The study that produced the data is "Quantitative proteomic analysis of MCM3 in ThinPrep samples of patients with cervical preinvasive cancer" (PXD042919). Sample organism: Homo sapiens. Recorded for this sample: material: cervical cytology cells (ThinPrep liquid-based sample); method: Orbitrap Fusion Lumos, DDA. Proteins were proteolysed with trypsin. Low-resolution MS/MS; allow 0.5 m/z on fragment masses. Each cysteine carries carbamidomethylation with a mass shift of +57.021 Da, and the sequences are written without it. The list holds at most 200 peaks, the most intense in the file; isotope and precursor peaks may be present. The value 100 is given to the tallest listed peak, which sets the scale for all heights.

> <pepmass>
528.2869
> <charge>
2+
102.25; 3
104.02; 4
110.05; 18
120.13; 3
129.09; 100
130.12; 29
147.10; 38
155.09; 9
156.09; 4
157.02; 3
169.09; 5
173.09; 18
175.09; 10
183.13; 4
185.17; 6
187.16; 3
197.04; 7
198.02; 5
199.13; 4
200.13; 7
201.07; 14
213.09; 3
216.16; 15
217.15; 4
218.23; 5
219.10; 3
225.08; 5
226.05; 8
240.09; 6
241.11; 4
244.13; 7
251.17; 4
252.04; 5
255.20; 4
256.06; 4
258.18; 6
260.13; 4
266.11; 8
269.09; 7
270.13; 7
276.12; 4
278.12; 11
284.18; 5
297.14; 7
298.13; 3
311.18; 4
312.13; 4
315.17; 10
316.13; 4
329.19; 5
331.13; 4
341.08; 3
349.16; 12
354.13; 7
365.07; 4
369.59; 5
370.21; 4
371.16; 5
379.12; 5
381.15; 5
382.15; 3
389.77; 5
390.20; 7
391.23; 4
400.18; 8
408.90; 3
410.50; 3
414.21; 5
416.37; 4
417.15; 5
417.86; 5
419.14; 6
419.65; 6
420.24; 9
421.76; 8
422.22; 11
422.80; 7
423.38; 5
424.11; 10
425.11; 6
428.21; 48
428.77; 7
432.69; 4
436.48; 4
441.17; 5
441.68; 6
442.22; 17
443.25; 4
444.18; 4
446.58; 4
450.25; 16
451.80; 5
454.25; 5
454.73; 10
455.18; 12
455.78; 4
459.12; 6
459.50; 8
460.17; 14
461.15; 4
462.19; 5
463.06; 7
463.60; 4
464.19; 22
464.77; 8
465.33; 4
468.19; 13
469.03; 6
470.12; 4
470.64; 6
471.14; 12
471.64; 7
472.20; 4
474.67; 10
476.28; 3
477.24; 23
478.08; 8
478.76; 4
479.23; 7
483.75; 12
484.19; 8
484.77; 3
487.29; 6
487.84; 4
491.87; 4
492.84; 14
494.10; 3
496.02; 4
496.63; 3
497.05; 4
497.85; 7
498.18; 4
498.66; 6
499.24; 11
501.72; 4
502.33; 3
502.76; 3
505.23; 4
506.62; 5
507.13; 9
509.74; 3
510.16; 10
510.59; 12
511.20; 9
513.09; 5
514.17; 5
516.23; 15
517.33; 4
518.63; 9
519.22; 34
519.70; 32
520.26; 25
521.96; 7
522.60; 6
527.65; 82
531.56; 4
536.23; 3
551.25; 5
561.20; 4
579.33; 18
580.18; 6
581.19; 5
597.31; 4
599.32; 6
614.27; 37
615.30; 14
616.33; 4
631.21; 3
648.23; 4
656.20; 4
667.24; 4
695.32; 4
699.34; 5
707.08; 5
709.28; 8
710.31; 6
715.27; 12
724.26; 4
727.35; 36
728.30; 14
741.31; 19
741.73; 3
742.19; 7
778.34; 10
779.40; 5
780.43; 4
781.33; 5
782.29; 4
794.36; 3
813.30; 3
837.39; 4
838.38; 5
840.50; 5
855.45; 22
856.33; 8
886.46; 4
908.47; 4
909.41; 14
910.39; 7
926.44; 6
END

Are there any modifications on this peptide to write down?
No, none.

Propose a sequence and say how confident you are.
1. AEKLHQAMK, very high

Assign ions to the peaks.
129.09,y1-H2O
428.21,y7++
147.10,y1
614.27,y5
727.35,y6
519.22,precursor-H2O++
477.24,y4
855.45,y7
579.33,b5
110.05,Imm-H
173.09,a2
442.22,b4
492.84,y8++
728.30,y6 isotope
201.07,b2
615.30,y5 isotope
460.17,y4-NH3
909.41,b8
349.16,y3
278.12,y2
778.34,b7
478.08,y4 isotope
856.33,y7 isotope
910.39,b8 isotope
580.18,b5 isotope
779.40,b7 isotope
329.19,b3
312.13,b3-NH3
104.02,Imm-M
443.25,b4 isotope
461.15,y4-NH3 isotope
311.18,b3-H2O

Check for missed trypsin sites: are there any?
Uncut after K3; total 1.

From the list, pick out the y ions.
y1, y2, y3, y4, y5, y6, y7 and y8.

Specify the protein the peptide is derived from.
Annexin A1 (ANXA1, P04083), residues 279 to 287.

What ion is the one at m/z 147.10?
The ion y1 gives the peak at m/z 147.10; it corresponds to the last residue (K), charge 1+.